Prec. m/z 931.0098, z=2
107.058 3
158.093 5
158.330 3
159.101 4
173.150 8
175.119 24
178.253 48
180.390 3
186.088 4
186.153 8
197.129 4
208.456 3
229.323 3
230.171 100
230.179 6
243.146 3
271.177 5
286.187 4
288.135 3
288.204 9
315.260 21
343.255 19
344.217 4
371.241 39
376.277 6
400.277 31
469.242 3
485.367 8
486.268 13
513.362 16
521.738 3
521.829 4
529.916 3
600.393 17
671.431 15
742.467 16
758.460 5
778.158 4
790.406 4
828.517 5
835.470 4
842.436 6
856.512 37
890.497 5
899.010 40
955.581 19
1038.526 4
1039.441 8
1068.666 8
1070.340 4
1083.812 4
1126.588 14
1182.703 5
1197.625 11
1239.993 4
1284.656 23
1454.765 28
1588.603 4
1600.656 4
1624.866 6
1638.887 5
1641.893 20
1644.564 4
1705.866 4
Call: [TMT6plex]-IGISAANVLNEDM[Oxidation]IR (confidence 0.99)
Chemical formula: C76[13C]4H138N21[15N]O26S | Precursor mass error: +3.9 ppm | Share of listed intensity explained: 70% | Cleavages seen: 12 of 14 | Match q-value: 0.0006 | Source protein: Malate dehydrogenase (Oxaloacetate-decarboxylating) (NADP(+)) (Dhaf_3085, B8G047) | Neutral mass: 1860.005 Da
Fragment matches: 175.119 y(1)+; 288.204 y(2)+; 343.255 b(1)+; 400.277 b(2)+; 513.362 b(3)+; 600.393 b(4)+; 671.431 b(5)+; 742.467 b(6)+; 856.512 b(7)+; 955.581 b(8)+; 1068.666 b(9)+; 1182.703 b(10)+; 158.093 y(1)-NH3+; 271.177 y(2)-NH3+; 371.241 y(3)-CH4SO+; 486.268 y(4)-CH4SO+; 842.436 y(7)-CH4SO+; 1126.588 y(10)-CH4SO+; 1197.625 y(11)-CH4SO+; 1284.656 y(12)-CH4SO+; 1454.765 y(14)-CH4SO+; 315.260 a(1)+; 485.367 a(3)+; 828.517 a(7)+; 899.010 precursor-CH4SO++; 230.171 intact tag

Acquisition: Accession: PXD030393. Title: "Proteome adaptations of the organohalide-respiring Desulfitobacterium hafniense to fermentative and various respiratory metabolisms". The sample material stems from Desulfitobacterium hafniense DCB-2. Experimental condition: strain: DCB-2; material: cells; extract: OFF-Gel peptide fraction; fraction: 01. The protein sample was treated with trypsin for digestion. Fragment spectra were generated by HCD and measured on Orbitrap Fusion Lumos.